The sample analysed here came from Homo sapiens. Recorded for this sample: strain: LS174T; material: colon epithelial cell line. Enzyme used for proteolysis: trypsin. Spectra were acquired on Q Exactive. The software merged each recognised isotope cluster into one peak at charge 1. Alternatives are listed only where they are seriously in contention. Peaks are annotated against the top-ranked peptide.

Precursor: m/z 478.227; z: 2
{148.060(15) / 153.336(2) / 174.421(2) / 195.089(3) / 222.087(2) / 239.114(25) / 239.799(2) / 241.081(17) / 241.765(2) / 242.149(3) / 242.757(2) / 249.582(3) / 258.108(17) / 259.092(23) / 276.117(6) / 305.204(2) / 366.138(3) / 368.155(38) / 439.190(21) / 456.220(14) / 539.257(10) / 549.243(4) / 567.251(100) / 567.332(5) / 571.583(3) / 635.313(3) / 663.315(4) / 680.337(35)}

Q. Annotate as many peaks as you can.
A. {"y1": 148.060, "b2": 239.114, "int. QI": 242.149, "y2-H2O": 258.108, "y2-NH3": 259.092, "y2": 276.117, "b3": 368.155, "b4": 439.190, "a5": 539.257, "b5-H2O": 549.243, "b5": 567.251, "b6-NH3": 663.315, "b6": 680.337}

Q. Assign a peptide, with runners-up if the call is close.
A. THEAQIQE, confident